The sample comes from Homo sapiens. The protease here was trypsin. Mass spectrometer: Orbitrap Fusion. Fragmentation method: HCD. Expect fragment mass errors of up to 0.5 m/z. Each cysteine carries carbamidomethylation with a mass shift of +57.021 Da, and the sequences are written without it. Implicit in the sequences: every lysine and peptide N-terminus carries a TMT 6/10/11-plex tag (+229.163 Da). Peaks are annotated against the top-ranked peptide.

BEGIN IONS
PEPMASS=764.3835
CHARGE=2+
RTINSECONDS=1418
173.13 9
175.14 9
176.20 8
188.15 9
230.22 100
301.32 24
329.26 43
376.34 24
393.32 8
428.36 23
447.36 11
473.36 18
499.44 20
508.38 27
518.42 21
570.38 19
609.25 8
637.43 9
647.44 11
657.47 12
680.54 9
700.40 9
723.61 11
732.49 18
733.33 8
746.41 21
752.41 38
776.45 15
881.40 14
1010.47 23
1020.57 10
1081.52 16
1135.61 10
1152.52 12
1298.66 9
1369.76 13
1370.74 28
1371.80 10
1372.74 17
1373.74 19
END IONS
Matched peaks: 376.34 [y1 +K] | 447.36 [y2 +A] | 518.42 [y3 +A] | 647.44 [y4 +E] | 776.45 [y5 +E] | 1020.57 [y7 +ED] | 1135.61 [y8 +D] | 393.32 [b1 +Y] | 508.38 [b2 +D] | 637.43 [b3 +E] | 752.41 [b4 +D] | 881.40 [b5 +E] | 1010.47 [b6 +E] | 1081.52 [b7 +A] | 1152.52 [b8 +A] | 609.25 [a3]
Proposed peptides:
1. YDEDEEAAK | 99%
Cleavages seen: 8 of 8
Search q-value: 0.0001
Source protein: Glycogen [starch] synthase, muscle (GYS1, P13807)
Residues the ladder does not order: none